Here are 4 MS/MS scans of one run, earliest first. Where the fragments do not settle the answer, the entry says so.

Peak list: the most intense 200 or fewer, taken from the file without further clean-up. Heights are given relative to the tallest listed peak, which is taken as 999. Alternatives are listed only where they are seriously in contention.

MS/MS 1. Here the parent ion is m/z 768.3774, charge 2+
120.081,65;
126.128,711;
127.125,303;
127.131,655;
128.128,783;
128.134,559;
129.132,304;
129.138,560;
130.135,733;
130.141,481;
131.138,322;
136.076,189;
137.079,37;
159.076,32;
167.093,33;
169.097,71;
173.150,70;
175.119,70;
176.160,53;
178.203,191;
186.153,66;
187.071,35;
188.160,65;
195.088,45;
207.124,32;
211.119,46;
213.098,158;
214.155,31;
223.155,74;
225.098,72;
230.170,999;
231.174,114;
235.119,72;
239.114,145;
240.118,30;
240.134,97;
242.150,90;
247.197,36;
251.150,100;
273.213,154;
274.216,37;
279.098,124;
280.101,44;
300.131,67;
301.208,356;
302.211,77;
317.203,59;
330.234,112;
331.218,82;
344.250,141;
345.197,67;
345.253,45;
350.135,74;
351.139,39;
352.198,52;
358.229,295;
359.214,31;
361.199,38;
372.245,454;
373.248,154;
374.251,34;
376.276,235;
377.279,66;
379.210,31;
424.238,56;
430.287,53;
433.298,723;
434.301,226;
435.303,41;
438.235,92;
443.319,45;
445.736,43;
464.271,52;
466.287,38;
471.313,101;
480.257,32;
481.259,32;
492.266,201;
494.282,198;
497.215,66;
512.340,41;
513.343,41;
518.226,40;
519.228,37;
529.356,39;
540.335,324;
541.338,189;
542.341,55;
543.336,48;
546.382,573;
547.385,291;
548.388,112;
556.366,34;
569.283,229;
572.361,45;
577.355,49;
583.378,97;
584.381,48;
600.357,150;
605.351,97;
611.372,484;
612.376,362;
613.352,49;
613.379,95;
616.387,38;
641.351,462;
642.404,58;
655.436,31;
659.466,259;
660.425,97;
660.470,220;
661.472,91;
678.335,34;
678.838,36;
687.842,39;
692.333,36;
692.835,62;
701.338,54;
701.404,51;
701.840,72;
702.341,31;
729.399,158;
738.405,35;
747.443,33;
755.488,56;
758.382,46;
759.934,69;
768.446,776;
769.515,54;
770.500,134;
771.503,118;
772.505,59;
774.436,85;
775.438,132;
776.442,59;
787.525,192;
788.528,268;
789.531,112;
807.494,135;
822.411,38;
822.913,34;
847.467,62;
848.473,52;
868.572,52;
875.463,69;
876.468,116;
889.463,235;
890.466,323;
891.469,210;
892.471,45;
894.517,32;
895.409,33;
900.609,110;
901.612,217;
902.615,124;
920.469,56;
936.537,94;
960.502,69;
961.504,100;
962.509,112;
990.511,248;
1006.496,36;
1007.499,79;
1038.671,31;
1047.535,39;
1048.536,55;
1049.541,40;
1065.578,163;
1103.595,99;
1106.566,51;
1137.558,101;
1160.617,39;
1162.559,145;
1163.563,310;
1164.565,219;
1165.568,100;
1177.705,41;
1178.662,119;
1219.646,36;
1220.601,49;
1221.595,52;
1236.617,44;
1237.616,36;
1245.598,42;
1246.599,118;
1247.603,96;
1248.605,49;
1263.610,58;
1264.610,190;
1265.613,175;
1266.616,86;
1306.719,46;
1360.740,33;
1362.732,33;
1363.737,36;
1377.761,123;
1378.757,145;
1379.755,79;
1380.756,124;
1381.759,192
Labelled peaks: y2 +HG = 213.098 | y3 +S = 300.131 | y8 = 895.409 | b1 +[TMT6plex]-T = 331.218 | b2 +Y = 494.282 | b3 +F = 641.351 | b4 +P = 738.405 | b5 +H = 875.463 | b5++ = 438.235 | b7 +FD = 1137.558 | b7++ = 569.283 | b8 +V = 1236.617 | y2-H2O = 195.088 | a2 = 466.287 | a3 = 613.352 | a5 = 847.467 | imm F = 120.081 | imm Y = 136.076 | whole tag = 230.170 | reporter ion = 126.128 | reporter ion = 127.125 | reporter ion = 127.131 | reporter ion = 128.128 | reporter ion = 128.134 | reporter ion = 129.132 | reporter ion = 129.138 | reporter ion = 130.135 | reporter ion = 130.141 | reporter ion = 131.138 | imm Y iso1 = 137.079 | whole tag iso1 = 231.174 | a5 iso1 = 848.473 | b8 iso1 = 1237.616
First choice: [TMT6plex]-TYFPHFDVSHG, 75%; else something unlisted, 25%

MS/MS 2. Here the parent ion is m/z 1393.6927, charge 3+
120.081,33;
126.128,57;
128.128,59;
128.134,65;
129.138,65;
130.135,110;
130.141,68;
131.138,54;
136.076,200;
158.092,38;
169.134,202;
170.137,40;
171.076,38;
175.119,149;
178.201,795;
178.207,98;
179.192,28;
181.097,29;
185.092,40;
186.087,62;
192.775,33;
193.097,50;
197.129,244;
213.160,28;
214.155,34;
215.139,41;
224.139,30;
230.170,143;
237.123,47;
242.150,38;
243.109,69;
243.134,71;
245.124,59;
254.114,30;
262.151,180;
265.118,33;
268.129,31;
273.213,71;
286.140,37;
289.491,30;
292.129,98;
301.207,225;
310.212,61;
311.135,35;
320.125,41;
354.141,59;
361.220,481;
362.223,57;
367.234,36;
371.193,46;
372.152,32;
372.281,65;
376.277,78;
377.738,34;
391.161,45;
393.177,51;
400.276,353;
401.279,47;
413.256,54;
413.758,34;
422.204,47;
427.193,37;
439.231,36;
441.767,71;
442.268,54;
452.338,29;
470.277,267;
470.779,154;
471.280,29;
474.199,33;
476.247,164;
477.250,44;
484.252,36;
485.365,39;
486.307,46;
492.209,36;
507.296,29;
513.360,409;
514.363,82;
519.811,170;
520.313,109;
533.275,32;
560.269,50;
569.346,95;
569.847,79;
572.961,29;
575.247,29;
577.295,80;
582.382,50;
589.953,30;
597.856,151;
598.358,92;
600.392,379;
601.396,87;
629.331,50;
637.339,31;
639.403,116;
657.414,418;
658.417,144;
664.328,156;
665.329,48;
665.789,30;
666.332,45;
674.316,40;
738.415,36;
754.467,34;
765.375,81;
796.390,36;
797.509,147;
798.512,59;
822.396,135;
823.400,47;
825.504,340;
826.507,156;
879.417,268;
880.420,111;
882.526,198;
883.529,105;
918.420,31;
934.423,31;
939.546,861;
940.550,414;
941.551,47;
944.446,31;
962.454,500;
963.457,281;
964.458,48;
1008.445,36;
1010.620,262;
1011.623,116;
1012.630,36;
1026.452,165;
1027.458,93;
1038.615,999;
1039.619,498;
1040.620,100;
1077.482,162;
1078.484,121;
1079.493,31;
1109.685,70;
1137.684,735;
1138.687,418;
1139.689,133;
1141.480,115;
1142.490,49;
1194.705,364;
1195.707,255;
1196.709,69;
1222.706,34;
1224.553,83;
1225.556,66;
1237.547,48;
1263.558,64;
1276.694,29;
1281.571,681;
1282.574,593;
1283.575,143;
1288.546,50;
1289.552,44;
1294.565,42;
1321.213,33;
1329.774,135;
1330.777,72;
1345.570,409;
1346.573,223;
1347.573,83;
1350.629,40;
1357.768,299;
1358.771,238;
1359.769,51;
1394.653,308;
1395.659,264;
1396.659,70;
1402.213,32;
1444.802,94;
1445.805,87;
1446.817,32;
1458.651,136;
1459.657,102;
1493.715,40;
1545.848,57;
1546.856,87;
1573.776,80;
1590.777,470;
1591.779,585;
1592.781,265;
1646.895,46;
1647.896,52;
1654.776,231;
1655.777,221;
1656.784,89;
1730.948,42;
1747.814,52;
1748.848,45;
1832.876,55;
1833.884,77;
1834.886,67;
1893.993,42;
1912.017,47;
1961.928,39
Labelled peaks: y1 +R = 175.119 | y2 +S = 262.151 | y3 +V = 361.220 | y4 +D = 476.247 | y5 +T = 577.295 | y6 +S = 664.328 | y7 +T = 765.375 | y8 +G = 822.396 | y9 +G = 879.417 | y10 +M[Oxidation] = 1026.452 | y11 +D = 1141.480 | y12 +F = 1288.546 | y13 +G = 1345.570 | y14 +I = 1458.651 | y16 +PV = 1654.776 | b1 +[TMT6plex]-A = 301.207 | b2 +V = 400.276 | b3 +L = 513.360 | b4 +S = 600.392 | b5 +G = 657.414 | b6 +P = 754.467 | b7 +A = 825.504 | b8 +G = 882.526 | b9 +G = 939.546 | b10 +V = 1038.615 | b11 +V = 1137.684 | b12 +G = 1194.705 | b13 +Y = 1357.768 | b14 +S = 1444.802 | b15 +T = 1545.848 | b16 +T = 1646.895 | y1-NH3 = 158.092 | y2-NH3 = 245.124 | y5-NH3 = 560.269 | y10-CH4SO = 962.454 | y10-H2O = 1008.445 | y11-CH4SO = 1077.482 | y12-CH4SO = 1224.553 | y13-CH4SO = 1281.571 | y14-CH4SO = 1394.653 | y15-CH4SO = 1493.715 | y16-CH4SO = 1590.777 | y19-CH4SO = 1832.876 | y20-CH4SO = 1961.928 | b4-H2O = 582.382 | b5-H2O = 639.403 | a1 = 273.213 | a2 = 372.281 | a3 = 485.365 | a7 = 797.509 | a10 = 1010.620 | a11 = 1109.685 | a13 = 1329.774 | int PV-CO = 169.134 | int GQ = 186.087 | int PV = 197.129 | int VL = 213.160 | int QL-CO = 214.155 | int LE-CO = 215.139 | int TY-CO = 237.123 | int QL = 242.150 | int GGQ = 243.109 | int LE = 243.134 | int TY = 265.118 | int YQ = 292.129 | int PVI = 310.212 | int GFD = 320.125 | int PVIG = 367.234 | int QLE = 371.193 | int EGGQ = 372.152 | int TYQ = 393.177 | int PVIGFD = 629.331 | imm F = 120.081 | imm Y = 136.076 | whole tag = 230.170 | reporter ion = 126.128 | reporter ion = 128.128 | reporter ion = 128.134 | reporter ion = 129.138 | reporter ion = 130.135 | reporter ion = 130.141 | reporter ion = 131.138 | int PV-CO iso1 = 170.137 | y3 iso1 = 362.223 | b2 iso1 = 401.279 | y4 iso1 = 477.250 | b3 iso1 = 514.363 | b4 iso1 = 601.396 | b5 iso1 = 658.417 | y6 iso1 = 665.329 | y6 iso2 = 666.332 | a7 iso1 = 798.512 | y8 iso1 = 823.400 | b7 iso1 = 826.507 | y9 iso1 = 880.420 | b8 iso1 = 883.529 | b9 iso1 = 940.550 | b9 iso2 = 941.551 | y10-CH4SO iso1 = 963.457 | y10-CH4SO iso2 = 964.458 | a10 iso1 = 1011.623 | a10 iso2 = 1012.630 | y10 iso1 = 1027.458 | b10 iso1 = 1039.619 | b10 iso2 = 1040.620 | y11-CH4SO iso1 = 1078.484 | y11-CH4SO iso2 = 1079.493 | b11 iso1 = 1138.687 | b11 iso2 = 1139.689 | y11 iso1 = 1142.490 | b12 iso1 = 1195.707 | b12 iso2 = 1196.709 | y12-CH4SO iso1 = 1225.556 | y13-CH4SO iso1 = 1282.574 | y13-CH4SO iso2 = 1283.575 | y12 iso1 = 1289.552 | a13 iso1 = 1330.777 | y13 iso1 = 1346.573 | y13 iso2 = 1347.573 | b13 iso1 = 1358.771 | b13 iso2 = 1359.769 | y14-CH4SO iso1 = 1395.659 | y14-CH4SO iso2 = 1396.659 | b14 iso1 = 1445.805 | b14 iso2 = 1446.817 | y14 iso1 = 1459.657 | b15 iso1 = 1546.856 | y16-CH4SO iso1 = 1591.779 | y16-CH4SO iso2 = 1592.781 | b16 iso1 = 1647.896 | y16 iso1 = 1655.777 | y16 iso2 = 1656.784 | y19-CH4SO iso1 = 1833.884 | y19-CH4SO iso2 = 1834.886
First choice: [TMT6plex]-AVLSGPAGGVVGYSTTTYQLEGGQPVIGFDM[Oxidation]GGTSTDVSR isolated at M+2, 98%
Modified residues: a TMT 6/10/11-plex tag on the N-terminus and oxidation on M31
Matched intensity: 84%

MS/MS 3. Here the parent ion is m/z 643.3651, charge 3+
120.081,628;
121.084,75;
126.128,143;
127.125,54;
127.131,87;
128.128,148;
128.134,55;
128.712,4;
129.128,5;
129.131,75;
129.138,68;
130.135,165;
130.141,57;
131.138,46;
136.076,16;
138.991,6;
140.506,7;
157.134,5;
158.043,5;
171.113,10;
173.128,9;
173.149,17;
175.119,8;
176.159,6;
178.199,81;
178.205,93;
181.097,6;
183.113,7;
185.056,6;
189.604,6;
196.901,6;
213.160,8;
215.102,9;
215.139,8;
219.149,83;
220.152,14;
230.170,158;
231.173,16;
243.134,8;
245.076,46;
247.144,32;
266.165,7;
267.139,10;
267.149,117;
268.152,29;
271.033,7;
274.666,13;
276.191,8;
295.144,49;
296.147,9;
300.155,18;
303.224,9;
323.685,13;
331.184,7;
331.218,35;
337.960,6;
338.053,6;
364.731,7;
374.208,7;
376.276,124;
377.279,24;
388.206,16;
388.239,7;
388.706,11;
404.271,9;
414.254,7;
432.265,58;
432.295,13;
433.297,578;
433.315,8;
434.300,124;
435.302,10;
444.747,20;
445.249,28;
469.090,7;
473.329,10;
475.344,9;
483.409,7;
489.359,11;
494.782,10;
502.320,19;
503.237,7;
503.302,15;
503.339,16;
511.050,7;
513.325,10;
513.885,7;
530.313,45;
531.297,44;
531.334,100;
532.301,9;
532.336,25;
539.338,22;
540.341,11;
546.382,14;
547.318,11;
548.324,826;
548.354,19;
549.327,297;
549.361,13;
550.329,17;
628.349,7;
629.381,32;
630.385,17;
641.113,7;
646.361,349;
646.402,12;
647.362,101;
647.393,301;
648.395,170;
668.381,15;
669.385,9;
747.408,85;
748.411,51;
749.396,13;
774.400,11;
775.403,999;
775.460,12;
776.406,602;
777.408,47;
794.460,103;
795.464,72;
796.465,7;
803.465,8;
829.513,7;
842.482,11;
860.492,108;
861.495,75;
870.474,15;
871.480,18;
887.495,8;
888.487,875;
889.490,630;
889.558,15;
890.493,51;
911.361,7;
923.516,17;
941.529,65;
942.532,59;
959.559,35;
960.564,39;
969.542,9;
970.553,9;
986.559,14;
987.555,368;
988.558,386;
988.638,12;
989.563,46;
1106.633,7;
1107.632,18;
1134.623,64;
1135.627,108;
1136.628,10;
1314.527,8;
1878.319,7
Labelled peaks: y1 +K[TMT6plex] = 376.276 | y2 +G = 433.297 | y3 +N[Deamidated] = 548.324 | y3++ = 274.666 | y4 +V = 647.393 | y5 +F = 794.460 | y6 +F = 941.529 | b1 +[TMT6plex]-T = 331.218 | b2 +T = 432.265 | b3 +V = 531.334 | b4 +D = 646.361 | b5 +E = 775.403 | b6 +L = 888.487 | b7 +V = 987.555 | b8 +F = 1134.623 | y3-H2O = 530.313 | y3-NH3 = 531.297 | y4-H2O = 629.381 | b2-H2O = 414.254 | b3-H2O = 513.325 | b4-H2O = 628.349 | b6-H2O = 870.474 | b7-H2O = 969.542 | a1 = 303.224 | a2 = 404.271 | a3 = 503.339 | a5 = 747.408 | a6 = 860.492 | a7 = 959.559 | a8 = 1106.633 | int LV = 213.160 | int VD = 215.102 | int EL-CO = 215.139 | int VF-CO = 219.149 | int EL = 243.134 | int DE = 245.076 | int VF = 247.144 | int FF-CO = 267.149 | int FF = 295.144 | imm F = 120.081 | whole tag = 230.170 | reporter ion = 126.128 | reporter ion = 127.125 | reporter ion = 127.131 | reporter ion = 128.128 | reporter ion = 128.134 | reporter ion = 129.128 | reporter ion = 129.131 | reporter ion = 129.138 | reporter ion = 130.135 | reporter ion = 130.141 | reporter ion = 131.138 | imm F iso1 = 121.084 | int VF-CO iso1 = 220.152 | whole tag iso1 = 231.173 | int FF-CO iso1 = 268.152 | int FF iso1 = 296.147 | y1 iso1 = 377.279 | y2 iso1 = 434.300 | y2 iso2 = 435.302 | y3-NH3 iso1 = 532.301 | b3 iso1 = 532.336 | y3 iso1 = 549.327 | y3 iso2 = 550.329 | y4-H2O iso1 = 630.385 | b4 iso1 = 647.362 | y4 iso1 = 648.395 | a5 iso1 = 748.411 | b5 iso1 = 776.406 | b5 iso2 = 777.408 | y5 iso1 = 795.464 | y5 iso2 = 796.465 | a6 iso1 = 861.495 | b6 iso1 = 889.490 | b6 iso2 = 890.493 | y6 iso1 = 942.532 | a7 iso1 = 960.564 | b7-H2O iso1 = 970.553 | b7 iso1 = 988.558 | b7 iso2 = 989.563
First choice: [TMT6plex]-TTVDELVFFVN[Deamidated]GK[TMT6plex], 99%
Modified residues: a TMT 6/10/11-plex tag on the N-terminus, deamidation on N11 and a TMT 6/10/11-plex tag on K13
Matched intensity: 91%

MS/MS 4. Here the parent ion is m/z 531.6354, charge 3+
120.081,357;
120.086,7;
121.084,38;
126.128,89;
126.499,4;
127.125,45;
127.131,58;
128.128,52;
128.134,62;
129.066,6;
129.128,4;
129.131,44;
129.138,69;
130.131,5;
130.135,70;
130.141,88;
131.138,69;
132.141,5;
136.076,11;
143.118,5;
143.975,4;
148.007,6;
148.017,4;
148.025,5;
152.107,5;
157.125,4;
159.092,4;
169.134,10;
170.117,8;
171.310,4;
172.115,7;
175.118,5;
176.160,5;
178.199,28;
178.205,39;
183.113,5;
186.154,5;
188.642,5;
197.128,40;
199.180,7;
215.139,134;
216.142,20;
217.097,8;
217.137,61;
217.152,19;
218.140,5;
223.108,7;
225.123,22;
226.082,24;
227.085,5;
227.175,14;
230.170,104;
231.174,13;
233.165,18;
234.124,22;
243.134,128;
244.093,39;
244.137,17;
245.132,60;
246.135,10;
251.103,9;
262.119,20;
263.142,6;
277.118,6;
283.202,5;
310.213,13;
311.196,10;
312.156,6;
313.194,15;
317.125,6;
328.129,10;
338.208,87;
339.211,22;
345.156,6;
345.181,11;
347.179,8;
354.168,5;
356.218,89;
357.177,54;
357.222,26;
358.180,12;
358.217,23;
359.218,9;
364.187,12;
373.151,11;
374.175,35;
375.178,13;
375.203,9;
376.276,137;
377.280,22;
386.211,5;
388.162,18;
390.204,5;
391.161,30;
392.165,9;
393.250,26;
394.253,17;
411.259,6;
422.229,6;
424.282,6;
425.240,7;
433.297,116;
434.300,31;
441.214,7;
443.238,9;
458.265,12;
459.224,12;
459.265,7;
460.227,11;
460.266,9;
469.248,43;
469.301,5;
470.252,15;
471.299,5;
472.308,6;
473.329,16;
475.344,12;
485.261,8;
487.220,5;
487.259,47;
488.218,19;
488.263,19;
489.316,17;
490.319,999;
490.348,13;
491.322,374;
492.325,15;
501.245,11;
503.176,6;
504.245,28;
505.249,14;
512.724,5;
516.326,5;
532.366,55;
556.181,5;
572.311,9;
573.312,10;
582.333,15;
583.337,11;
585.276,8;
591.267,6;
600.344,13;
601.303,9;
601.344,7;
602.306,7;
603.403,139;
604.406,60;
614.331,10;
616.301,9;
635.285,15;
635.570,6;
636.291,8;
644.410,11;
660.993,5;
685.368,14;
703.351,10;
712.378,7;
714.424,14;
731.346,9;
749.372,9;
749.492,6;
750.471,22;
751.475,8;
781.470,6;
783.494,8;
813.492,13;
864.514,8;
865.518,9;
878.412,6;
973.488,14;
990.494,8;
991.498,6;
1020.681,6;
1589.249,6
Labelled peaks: y1 +K[TMT6plex] = 376.276 | y1++ = 188.642 | y2 +G = 433.297 | y2++ = 217.152 | y3 +G = 490.319 | y4 +I = 603.403 | y5 +F = 750.471 | y6 +N = 864.514 | b2 +EL = 243.134 | b3 +L = 356.218 | b4 +M = 487.259 | b5 +L = 600.344 | b8 +ENF = 990.494 | y3-H2O = 472.308 | b2-H2O = 225.123 | b3-H2O = 338.208 | b4-H2O = 469.248 | b5-H2O = 582.333 | a2 = 215.139 | a4 = 459.265 | int LL-CO = 199.180 | int LM-CO = 217.137 | int EN-H2O = 226.082 | int LL = 227.175 | int NF-CO = 234.124 | int EN = 244.093 | int LM = 245.132 | int NF = 262.119 | int LEN = 357.177 | int LLM = 358.217 | int ENF-H2O = 373.151 | int MLE = 374.175 | int NFI = 375.203 | int ENF = 391.161 | int LLML = 471.299 | int MLEN = 488.218 | int LENF = 504.245 | imm F = 120.081 | whole tag = 230.170 | reporter ion = 126.128 | reporter ion = 127.125 | reporter ion = 127.131 | reporter ion = 128.128 | reporter ion = 128.134 | reporter ion = 129.128 | reporter ion = 129.131 | reporter ion = 129.138 | reporter ion = 130.131 | reporter ion = 130.135 | reporter ion = 130.141 | reporter ion = 131.138 | imm F iso1 = 121.084 | reporter ion iso1 = 132.141 | a2 iso1 = 216.142 | int LM-CO iso1 = 218.140 | int EN-H2O iso1 = 227.085 | whole tag iso1 = 231.174 | b2 iso1 = 244.137 | int LM iso1 = 246.135 | b3-H2O iso1 = 339.211 | b3 iso1 = 357.222 | int LEN iso1 = 358.180 | int LLM iso1 = 359.218 | int MLE iso1 = 375.178 | y1 iso1 = 377.280 | int ENF iso1 = 392.165 | y2 iso1 = 434.300 | b4-H2O iso1 = 470.252 | b4 iso1 = 488.263 | y3 iso1 = 491.322 | y3 iso2 = 492.325 | int LENF iso1 = 505.249 | b5-H2O iso1 = 583.337 | b5 iso1 = 601.344 | y4 iso1 = 604.406 | y5 iso1 = 751.475 | b8 iso1 = 991.498
First choice: ELLMLENFIGGK[TMT6plex], 99%
Modified residues: a TMT 6/10/11-plex tag on K12
Matched intensity: 82%

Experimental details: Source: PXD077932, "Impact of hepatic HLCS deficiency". Sample: Mus musculus. Digestion enzyme: trypsin. Setup: Orbitrap Fusion Lumos, HCD.